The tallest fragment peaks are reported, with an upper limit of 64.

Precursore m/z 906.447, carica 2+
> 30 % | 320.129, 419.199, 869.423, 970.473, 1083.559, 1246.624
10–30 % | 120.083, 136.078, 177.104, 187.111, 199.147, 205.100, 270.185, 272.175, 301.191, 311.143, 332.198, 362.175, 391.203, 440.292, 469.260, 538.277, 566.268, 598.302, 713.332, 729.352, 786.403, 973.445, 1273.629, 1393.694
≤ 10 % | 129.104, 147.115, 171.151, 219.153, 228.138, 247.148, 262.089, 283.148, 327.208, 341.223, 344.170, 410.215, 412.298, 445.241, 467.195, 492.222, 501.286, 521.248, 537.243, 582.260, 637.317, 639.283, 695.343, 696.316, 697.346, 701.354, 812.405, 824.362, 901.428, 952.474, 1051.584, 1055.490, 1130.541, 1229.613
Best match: GFDVFYLTGVDEHGQK
Assignment confidence: 99%
Modified residues: none; Theoretical neutral mass: 1810.8526 Da; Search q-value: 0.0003; Protein: Methionine--tRNA ligase (metS, A0A1D2KGM5); Species: Brochothrix thermosphacta; Order not fixed by the main ion series: G1-F2, G14-Q15
Matched peaks: Imm-F 120.083, y1-H2O 129.104, Imm-Y 136.078, y1 147.115, a2 177.104, b2 205.100, internal-VF-CO 219.153, internal-VF 247.148, internal-FY-CO 283.148, internal-FY 311.143, b3 320.129, y3 332.198, internal-FDV 362.175, a4 391.203, internal-VFY 410.215, b4 419.199, y4 469.260, a5 538.277, b5 566.268, y5 598.302, y12++ 697.346, y6 713.332, y7 812.405, y8 869.423, y9 970.473, y10 1083.559, y11 1246.624, y12 1393.694

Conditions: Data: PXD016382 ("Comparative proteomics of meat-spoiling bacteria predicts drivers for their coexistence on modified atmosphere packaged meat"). Sample details: material: bacterial cells; medium: meat simulation medium; time: exponential growth phase. Cleavage enzyme: trypsin. The instrument was Q Exactive HF-X, and the fragmentation method was HCD.